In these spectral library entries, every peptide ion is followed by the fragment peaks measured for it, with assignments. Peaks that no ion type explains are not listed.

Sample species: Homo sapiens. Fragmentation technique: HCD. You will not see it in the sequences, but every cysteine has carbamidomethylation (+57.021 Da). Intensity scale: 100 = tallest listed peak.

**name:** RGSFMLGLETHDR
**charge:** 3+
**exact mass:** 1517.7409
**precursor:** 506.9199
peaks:
110.07:6 "imm. H", 120.08:16 "imm. F", 143.12:15 "internal-LG-CO", 171.11:8 "internal-LG", 175.12:30 "y(1)", 214.11:6 "y(3)++", 243.13:2 "internal-LE", 264.63:8 "y(4)++", 290.14:11 "y(2)", 320.14:16 "y(5)-H2O++",
329.15:5 "y(5)++", 375.19:2 "b(7)++", 385.69:6 "y(6)++", 414.20:13 "y(7)++", 420.23:10 "a(4)", 427.20:20 "y(3)", 448.23:57 "b(4)", 500.92:8 "p-H2O+++", 528.25:63 "y(4)", 551.27:20 "a(5)",
579.27:100 "b(5)", 639.28:18 "y(5)-H2O", 657.29:67 "y(5)", 664.36:17 "a(6)", 692.35:18 "b(6)", 721.38:9 "a(7)", 749.37:89 "b(7)", 770.37:19 "y(6)", 809.38:7 "y(7)-H2O", 810.38:7 "y(7)-NH3",
827.40:72 "y(7)", 834.46:10 "a(8)", 862.46:14 "b(8)", 940.49:14 "y(8)", 991.50:7 "b(9)"
Confidence: 99%

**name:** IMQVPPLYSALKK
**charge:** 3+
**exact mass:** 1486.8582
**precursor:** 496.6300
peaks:
129.10:16 "y(1)-H2O", 130.09:6 "y(1)-NH3", 136.08:16 "imm. Y", 147.11:11 "y(1)", 169.14:53 "internal-VP-CO", 183.15:4 "internal-PL-CO", 197.13:5 "internal-VP", 200.14:25 "internal-QV-CO", 211.15:2 "internal-PL", 217.14:46 "a(2)",
228.14:11 "internal-QV", 242.19:2 "internal-LK", 245.13:13 "b(2)", 260.11:30 "internal-MQ", 275.21:6 "y(2)", 304.13:3 "internal-YSA-H2O", 308.20:7 "internal-PPL", 322.14:2 "internal-YSA", 359.18:8 "internal-MQV", 373.19:14 "b(3)",
435.23:2 "internal-LYSA", 444.27:2 "a(4)", 459.33:5 "y(4)", 460.29:18 "y(8)++", 472.27:12 "b(4)", 499.81:6 "y(9)-H2O++", 508.82:100 "y(9)++", 546.37:14 "y(5)", 569.32:6 "b(5)", 613.87:5 "y(11)-NH3++",
629.33:4 "internal-PPLYSA", 645.37:2 "internal-PLYSAL", 666.37:5 "b(6)", 709.43:23 "y(6)", 822.52:5 "y(7)", 919.57:30 "y(8)", 998.61:4 "y(9)-H2O", 1016.62:61 "y(9)", 1115.69:4 "y(10)"
Confidence: 99%

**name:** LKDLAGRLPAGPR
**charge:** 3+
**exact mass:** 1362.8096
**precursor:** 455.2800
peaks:
112.09:10 "imm. R-NH3", 158.09:12 "y(1)-NH3", 175.12:62 "y(1)", 226.12:9 "internal-PAG", 242.19:8 "b(2)", 255.15:13 "y(2)-NH3", 272.17:6 "y(2)", 312.17:8 "y(3)-NH3", 412.24:10 "y(8)++", 447.77:18 "y(9)++",
497.28:26 "y(5)", 504.31:70 "y(10)++", 553.31:6 "y(11)-NH3++", 561.82:100 "y(11)++", 610.37:13 "y(6)", 625.87:24 "y(12)++", 806.47:12 "y(8)-NH3", 877.50:16 "y(9)-NH3"
Confidence: 90%

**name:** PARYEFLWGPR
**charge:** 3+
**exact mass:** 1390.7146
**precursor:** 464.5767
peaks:
120.08:29 "imm. F", 136.08:68 "imm. Y", 141.10:3 "a(2)", 159.09:41 "imm. W", 175.12:15 "y(1)", 249.12:3 "internal-EF-CO", 249.63:16 "y(4)-NH3++", 255.14:6 "y(2)-NH3", 265.12:25 "internal-YE-CO", 272.17:9 "y(2)",
277.12:2 "internal-EF", 293.11:8 "internal-YE", 309.15:17 "b(5)++", 312.17:6 "y(3)-NH3", 325.20:3 "b(3)", 329.19:58 "y(3)", 382.69:15 "b(6)++", 498.25:8 "y(4)-NH3", 515.27:100 "y(4)", 589.31:3 "a(5)",
617.30:35 "b(5)", 628.35:16 "y(5)", 647.84:21 "y(10)++", 736.38:13 "a(6)", 764.37:59 "b(6)", 775.42:5 "y(6)", 849.46:14 "a(7)", 877.45:28 "b(7)"
Confidence: 99%

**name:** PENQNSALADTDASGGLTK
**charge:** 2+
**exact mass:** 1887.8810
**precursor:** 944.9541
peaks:
130.09:3 "y(1)-NH3", 147.11:11 "y(1)", 199.11:17 "a(2)", 227.10:28 "b(2)", 243.11:12 "internal-NQ", 248.16:24 "y(2)", 341.15:33 "b(3)", 361.25:6 "y(3)", 418.27:10 "y(4)", 441.21:4 "a(4)",
444.18:3 "internal-NQNS", 469.20:34 "b(4)", 475.29:19 "y(5)", 555.26:3 "a(5)", 562.32:18 "y(6)", 566.22:12 "b(5)-NH3", 583.25:18 "b(5)", 633.36:26 "y(7)", 652.27:4 "b(6)-H2O", 653.25:10 "b(6)-NH3",
670.28:13 "b(6)", 723.31:5 "b(7)-H2O", 724.29:13 "b(7)-NH3", 741.31:17 "b(7)", 748.39:6 "y(8)", 831.90:3 "y(17)++", 832.41:5 "y(9)-NH3", 837.37:17 "b(8)-NH3", 849.43:38 "y(9)", 854.40:21 "b(8)",
908.41:6 "b(9)-NH3", 925.43:12 "b(9)", 935.95:27 "p-H2O++", 936.44:73 "p-NH3++", 964.46:55 "y(10)", 1035.50:100 "y(11)", 1040.47:15 "b(10)", 1148.59:59 "y(12)", 1219.62:36 "y(13)", 1256.55:10 "b(12)",
1306.66:40 "y(14)", 1420.70:38 "y(15)", 1548.76:6 "y(16)", 1662.80:12 "y(17)"
Confidence: 99%